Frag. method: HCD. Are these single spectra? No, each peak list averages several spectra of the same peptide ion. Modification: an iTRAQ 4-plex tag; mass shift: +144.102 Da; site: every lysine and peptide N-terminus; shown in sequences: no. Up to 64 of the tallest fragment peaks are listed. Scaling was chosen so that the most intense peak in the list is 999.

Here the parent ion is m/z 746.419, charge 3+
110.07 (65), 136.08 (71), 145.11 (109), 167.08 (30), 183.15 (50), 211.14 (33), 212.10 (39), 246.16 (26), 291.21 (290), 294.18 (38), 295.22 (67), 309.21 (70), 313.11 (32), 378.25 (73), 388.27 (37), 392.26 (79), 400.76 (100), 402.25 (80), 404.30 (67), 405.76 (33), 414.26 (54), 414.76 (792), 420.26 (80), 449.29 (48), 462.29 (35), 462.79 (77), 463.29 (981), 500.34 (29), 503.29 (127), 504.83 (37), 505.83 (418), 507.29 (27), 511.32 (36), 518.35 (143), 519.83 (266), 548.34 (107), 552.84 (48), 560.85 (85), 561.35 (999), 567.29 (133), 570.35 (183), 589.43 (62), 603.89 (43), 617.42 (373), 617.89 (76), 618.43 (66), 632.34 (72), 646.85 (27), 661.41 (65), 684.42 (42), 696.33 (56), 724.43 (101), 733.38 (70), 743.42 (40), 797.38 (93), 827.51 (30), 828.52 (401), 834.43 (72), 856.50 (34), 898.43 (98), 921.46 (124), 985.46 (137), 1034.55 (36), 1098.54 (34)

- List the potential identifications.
  TKVPNPLTISTTEM(ox)EK - confident

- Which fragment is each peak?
  tag ion = 145.11 | internal PL-28 = 183.15 | internal PL = 211.14 | internal PN = 212.10 | b1 = 246.16 | y1 = 291.21 | b3^2 = 309.21 | y2-18 = 402.25 | b5-18^2 = 405.76 | b5^2 = 414.76 | y2 = 420.26 | b6^2 = 463.29 | b2-18 = 500.34 | y3-64 = 503.29 | b7-17^2 = 511.32 | b2 = 518.35 | b7^2 = 519.83 | b8-18^2 = 561.35 | y3 = 567.29 | b8^2 = 570.35 | a3 = 589.43 | b3 = 617.42 | b9-18^2 = 617.89 | b3 13C = 618.43 | y4-64 = 632.34 | b10-18^2 = 661.41 | y4 = 696.33 | y5-64 = 733.38 | y5 = 797.38 | b5 = 828.52 | y6-64 = 834.43 | y6 = 898.43 | y7-64 = 921.46 | y7 = 985.46 | y8-64 = 1034.55 | y8 = 1098.54

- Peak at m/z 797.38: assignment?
  The annotation at m/z 797.38 is y5, which stands for the last 5 residues (TEMEK), charge 1+.